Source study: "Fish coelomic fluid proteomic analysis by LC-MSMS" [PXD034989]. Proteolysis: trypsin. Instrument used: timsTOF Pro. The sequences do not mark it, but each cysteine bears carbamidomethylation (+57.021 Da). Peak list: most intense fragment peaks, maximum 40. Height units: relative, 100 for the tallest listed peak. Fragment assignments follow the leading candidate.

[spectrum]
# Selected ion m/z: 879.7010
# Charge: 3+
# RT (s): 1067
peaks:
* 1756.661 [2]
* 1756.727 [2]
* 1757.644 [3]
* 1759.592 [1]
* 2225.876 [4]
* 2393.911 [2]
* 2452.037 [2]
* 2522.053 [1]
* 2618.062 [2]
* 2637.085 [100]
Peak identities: y15 1756.66; y19 2225.88; y22 +APK 2522.05; b21 2393.91; precursor 2637.09
Call: DAPKPQEDDSEEDTDDSMMKEPK
Chance of being right: 60%
Also possible: -
Precursor neutral mass: 2636.081 Da